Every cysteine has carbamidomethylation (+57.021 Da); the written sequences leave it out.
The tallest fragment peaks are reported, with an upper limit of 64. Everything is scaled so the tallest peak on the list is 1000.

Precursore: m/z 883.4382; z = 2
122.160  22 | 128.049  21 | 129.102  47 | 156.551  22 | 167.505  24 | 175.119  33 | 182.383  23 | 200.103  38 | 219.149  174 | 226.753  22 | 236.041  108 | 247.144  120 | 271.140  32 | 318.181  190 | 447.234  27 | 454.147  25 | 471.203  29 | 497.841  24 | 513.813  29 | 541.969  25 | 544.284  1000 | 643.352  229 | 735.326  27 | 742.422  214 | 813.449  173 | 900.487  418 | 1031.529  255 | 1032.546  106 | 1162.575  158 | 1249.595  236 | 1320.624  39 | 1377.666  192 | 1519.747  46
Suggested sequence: FVAAGASMMSAVVPGSAGR (99%)
Mods: none; Molecular formula: C75H124N22O23S2; Monoisotopic mass: 1764.8651 Da; Backbone bonds with an ion: 14 of 18; Source protein: Endonuclease/exonuclease/phosphatase domain-containing protein (NEMVEDRAFT_v1g35381, A7RLW7); Organism: Nematostella vectensis; Precursor neutral mass: 1764.862 Da; Order taken from the database: F1-V2, G15-G18
Marked peaks: 544.284 = y6, 900.487 = y10, 1031.529 = y11, 1249.595 = y13, 643.352 = y7, 742.422 = y8, 1377.666 = y15, 318.181 = b3, 219.149 = a2, 813.449 = y9, 1162.575 = y12, 247.144 = b2, 1519.747 = y17, 1320.624 = y14, 200.103 = internal AAG, 175.119 = y1, 271.140 = internal AAGA, 447.234 = y5

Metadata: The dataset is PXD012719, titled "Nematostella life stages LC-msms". Taxonomy: Nematostella vectensis. The sample was digested using trypsin. The instrument in this experiment was Q Exactive. Multiply charged fragments may be listed at their singly charged m/z, since the data were charge-deconvoluted.